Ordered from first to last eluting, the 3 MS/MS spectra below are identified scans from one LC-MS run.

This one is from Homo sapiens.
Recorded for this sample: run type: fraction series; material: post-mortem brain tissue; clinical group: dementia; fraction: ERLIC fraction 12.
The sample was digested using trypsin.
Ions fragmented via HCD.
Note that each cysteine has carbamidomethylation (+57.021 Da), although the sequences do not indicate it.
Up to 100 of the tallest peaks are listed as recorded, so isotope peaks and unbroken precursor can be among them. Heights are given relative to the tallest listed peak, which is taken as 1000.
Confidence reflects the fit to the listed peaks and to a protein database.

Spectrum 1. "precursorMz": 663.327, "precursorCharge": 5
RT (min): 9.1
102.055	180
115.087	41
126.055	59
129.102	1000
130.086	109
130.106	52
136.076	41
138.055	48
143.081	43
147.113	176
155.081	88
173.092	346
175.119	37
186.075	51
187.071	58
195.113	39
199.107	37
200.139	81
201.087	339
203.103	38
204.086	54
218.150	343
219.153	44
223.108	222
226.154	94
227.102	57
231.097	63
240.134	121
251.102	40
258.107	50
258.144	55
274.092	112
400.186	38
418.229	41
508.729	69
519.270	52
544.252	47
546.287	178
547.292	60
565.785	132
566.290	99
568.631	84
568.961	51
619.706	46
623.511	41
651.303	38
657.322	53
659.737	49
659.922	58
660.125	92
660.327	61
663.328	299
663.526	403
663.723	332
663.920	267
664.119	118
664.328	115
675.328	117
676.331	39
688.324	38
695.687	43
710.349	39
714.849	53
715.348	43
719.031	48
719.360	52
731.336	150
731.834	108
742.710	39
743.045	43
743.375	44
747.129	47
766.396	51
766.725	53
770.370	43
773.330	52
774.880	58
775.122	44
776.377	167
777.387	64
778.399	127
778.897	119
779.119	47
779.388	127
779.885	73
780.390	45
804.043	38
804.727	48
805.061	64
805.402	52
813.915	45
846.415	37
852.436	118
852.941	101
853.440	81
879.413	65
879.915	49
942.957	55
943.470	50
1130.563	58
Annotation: y1 = 147.113; y2 = 218.150; y4 = 418.229; y6 = 546.287; y7 = 675.328; y8 = 776.377; y11 = 1130.563; y11^2 = 565.785; y15^2 = 778.399; y15^3 = 519.270; y16^2 = 813.915; y18^2 = 942.957; y21^3 = 719.031; y22^3 = 742.710; y23^3 = 766.396; b2 = 201.087; b7 = 773.330; b9^2 = 508.729; b10^2 = 544.252; b14^2 = 714.849; b17^2 = 879.413; b24^3 = 846.415; y1-H2O = 129.102; y1-NH3 = 130.086; y2-H2O = 200.139; y7-H2O = 657.322; b15-H2O^2 = 770.370; a2 = 173.092; parent-NH3^5 = 659.922; parent^5 = 663.328; int AA-CO = 115.087; int AA = 143.081; int EG = 187.071; int EP-CO = 199.107; int TE-CO = 203.103; int PK = 226.154; int EP = 227.102; int TE = 231.097; int EK-H2O = 240.134; int DAA = 258.107; int EK = 258.144; immonium E = 102.055; y1-H2O+i = 130.106; y2+i = 219.153; y6+i = 547.292; y11^2+i = 566.290; parent-NH3^5+i = 660.125; parent-NH3^5+2i = 660.327; parent^5+i = 663.526; parent^5+2i = 663.723; parent^5+3i = 663.920; y7+i = 676.331; b14^2+i = 715.348; y21^3+i = 719.360; y22^3+i = 743.045; y22^3+2i = 743.375; y23^3+i = 766.725; y8+i = 777.387; y15^2+i = 778.897; b17^2+i = 879.915
Possible peptides:
* AEEKEGEKDAAAAKEEAPKAEPEKTEGAAEAK	0.99
Modifications: none
Explained intensity: 72%

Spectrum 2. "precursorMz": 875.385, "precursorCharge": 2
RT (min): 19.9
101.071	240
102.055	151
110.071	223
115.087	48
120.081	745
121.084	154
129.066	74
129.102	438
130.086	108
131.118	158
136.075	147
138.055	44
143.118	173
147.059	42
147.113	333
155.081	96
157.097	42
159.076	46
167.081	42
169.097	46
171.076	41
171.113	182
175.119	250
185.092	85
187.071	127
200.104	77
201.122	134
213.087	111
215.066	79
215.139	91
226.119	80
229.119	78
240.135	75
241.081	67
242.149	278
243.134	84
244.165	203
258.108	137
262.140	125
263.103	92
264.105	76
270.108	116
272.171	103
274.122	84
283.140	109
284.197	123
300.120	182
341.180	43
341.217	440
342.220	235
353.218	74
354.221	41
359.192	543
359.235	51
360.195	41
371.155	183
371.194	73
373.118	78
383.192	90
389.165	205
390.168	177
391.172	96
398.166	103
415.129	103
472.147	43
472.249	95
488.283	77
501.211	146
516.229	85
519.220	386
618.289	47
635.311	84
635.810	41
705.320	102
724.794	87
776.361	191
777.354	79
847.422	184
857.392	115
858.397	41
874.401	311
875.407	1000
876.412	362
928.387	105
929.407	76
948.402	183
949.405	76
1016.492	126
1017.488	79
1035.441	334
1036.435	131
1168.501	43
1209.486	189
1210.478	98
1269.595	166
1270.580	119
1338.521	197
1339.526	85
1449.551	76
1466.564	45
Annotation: y1 = 147.113; y2 = 262.140; y3 = 359.192; y4 = 519.220; y5 = 618.289; y6 = 705.320; y7 = 776.361; y9 = 948.402; y10 = 1035.441; y1-H2O = 129.102; y1-NH3 = 130.086; y3-H2O = 341.180; y4-H2O = 501.211; int IQE = 371.194; int CPD = 373.118; immonium Q = 101.071; immonium E = 102.055; y3+i = 360.195; y9+i = 949.405; y10+i = 1036.435
Possible peptides:
* [Carbamyl]-GLIQEMSGDASVCPDK	0.90
Modifications: carbamylation on the N-terminus
Explained intensity: 26%

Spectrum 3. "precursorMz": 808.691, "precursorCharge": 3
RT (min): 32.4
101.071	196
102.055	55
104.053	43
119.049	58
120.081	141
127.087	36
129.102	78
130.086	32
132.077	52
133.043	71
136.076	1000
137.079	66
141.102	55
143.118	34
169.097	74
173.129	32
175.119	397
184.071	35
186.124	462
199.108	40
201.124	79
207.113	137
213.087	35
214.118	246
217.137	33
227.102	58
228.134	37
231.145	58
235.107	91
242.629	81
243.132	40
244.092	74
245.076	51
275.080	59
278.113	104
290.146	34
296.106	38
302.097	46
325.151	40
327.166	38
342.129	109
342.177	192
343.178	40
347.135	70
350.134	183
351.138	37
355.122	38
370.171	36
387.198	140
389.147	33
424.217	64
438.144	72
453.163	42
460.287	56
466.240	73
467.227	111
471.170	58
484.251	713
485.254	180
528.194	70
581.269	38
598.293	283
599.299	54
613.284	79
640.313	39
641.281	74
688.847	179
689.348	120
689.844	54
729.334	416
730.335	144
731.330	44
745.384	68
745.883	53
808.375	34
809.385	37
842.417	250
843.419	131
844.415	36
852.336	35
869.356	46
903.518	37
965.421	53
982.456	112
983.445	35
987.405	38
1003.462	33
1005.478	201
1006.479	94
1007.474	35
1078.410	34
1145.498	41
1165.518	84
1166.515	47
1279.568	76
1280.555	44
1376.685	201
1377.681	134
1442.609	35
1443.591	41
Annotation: y1 = 175.119; y2 = 290.146; y3 = 387.198; y4 = 484.251; y4^2 = 242.629; y5 = 598.293; y6 = 729.334; y7 = 842.417; y8 = 1005.478; y9 = 1165.518; y11 = 1442.609; b2 = 214.118; b3 = 342.177; b8 = 869.356; b9 = 982.456; y3-NH3 = 370.171; y4-H2O = 466.240; y4-NH3 = 467.227; y5-NH3 = 581.269; b3-NH3 = 325.151; b8-NH3 = 852.336; b9-NH3 = 965.421; a2 = 186.124; int PE-CO = 199.108; int PD = 213.087; int PE = 227.102; int VQ = 228.134; int ED = 245.076; int NC = 275.080; int YN = 278.113; int DEG = 302.097; int PED = 342.129; int YNC = 438.144; int PEDE = 471.170; int PEDEG = 528.194; int PEDEGI = 641.281; immonium Q = 101.071; immonium E = 102.055; immonium M = 104.053; immonium C(cam) = 133.043; immonium Y = 136.076; immonium Y+i = 137.079; y4^2+i = 243.132; b3+i = 343.178; y4+i = 485.254; y5+i = 599.299; y6+i = 730.335; y7+i = 843.419; y7+2i = 844.415; y8+i = 1006.479; y8+2i = 1007.474; y9+i = 1166.515
Possible peptides:
* NVQPEDEGIYNCYIMNPPDR	0.99
Modifications: only the fixed ones
Explained intensity: 70%